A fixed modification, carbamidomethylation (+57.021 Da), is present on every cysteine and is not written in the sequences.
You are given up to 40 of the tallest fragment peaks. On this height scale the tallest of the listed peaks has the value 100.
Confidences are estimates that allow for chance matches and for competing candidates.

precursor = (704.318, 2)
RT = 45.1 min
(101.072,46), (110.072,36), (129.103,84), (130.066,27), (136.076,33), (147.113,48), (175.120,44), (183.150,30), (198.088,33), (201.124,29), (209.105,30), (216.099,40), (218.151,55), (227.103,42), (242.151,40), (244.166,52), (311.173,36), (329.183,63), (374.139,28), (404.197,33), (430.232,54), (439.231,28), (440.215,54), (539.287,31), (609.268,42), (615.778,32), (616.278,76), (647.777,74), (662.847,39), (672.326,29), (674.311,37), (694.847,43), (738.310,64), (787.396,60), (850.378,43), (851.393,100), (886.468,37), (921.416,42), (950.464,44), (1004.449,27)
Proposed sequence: LPEM(+15.99)AFSPDCPK, probability 0.99
Mods: oxidation on M4; Molecular formula: C61H94N14O20S2; Calculated monoisotopic mass: 1406.6210 Da; Source protein: Ubiquitin-like modifier-activating enzyme ATG7 (ATG7, O95352); Position in protein: 289-300; Species: Homo sapiens
Peak identities: y1-H2O 129.10; y1 147.11; a2 183.15; y2 244.17; internal-PEM(+15.99) 374.14; y3 404.20; y11-CH4SO(2+) 615.78; y5 616.28; y11(2+) 647.78; y7 850.38; y8 921.42; b9 1004.45

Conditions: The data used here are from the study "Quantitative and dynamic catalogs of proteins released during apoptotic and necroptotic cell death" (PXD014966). Species of origin: Homo sapiens. Recorded for this sample: time: 1 h; method: label-free. Digest: trypsin. Fragmentation mode: HCD.